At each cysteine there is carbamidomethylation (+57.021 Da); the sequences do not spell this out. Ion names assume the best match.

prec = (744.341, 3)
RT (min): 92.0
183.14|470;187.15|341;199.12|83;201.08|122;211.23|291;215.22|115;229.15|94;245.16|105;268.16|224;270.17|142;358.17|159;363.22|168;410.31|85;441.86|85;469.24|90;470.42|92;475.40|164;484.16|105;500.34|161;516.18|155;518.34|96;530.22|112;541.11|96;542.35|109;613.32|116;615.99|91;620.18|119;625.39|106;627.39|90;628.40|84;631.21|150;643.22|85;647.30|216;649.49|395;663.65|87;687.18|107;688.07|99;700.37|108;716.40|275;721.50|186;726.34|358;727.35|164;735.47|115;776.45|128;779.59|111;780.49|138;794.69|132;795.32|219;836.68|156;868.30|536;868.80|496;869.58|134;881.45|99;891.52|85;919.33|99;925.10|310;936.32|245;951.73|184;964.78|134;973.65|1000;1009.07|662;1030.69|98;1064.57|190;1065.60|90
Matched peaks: {"y3": 363.22, "y4": 500.34, "y5": 647.30, "y6": 776.45, "y7": 936.32, "y8": 1064.57, "y10++": 663.65, "y11++": 721.50, "y12++": 795.32, "y13++": 868.30, "y14++": 925.10, "y15++": 973.65, "y15+++": 649.49, "b3-H2O": 268.16, "b6-H2O": 625.39, "y8 isotope": 1065.60}
Match: ATLPIFFDMMQCEFHSTR
Assignment confidence: 0.99
PTMs: only the fixed ones | Molecular formula: C99H147N25O28S3 | Cleavages seen: 12 of 17 | From protein: Dedicator of cytokinesis protein 1 (Dock1, Q8BUR4) | Residues: 1102-1119 | Neutral mass: 2230.001 Da | Order not fixed by the main ion series: A1-L3, S16-R18

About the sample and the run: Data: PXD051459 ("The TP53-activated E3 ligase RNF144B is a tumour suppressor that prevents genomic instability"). The specimen is from Mus musculus. Experimental condition: material: oncogene-expressing (E1A, HRas G12V) mouse embryonic fibroblasts; genotype: Rnf144b knockdown (shRNA); medium: DMEM with 10% FBS. The proteins underwent trypsin digestion. Acquired on Orbitrap Eclipse with HCD. Fragment masses are of low resolution, good to about 0.5 m/z.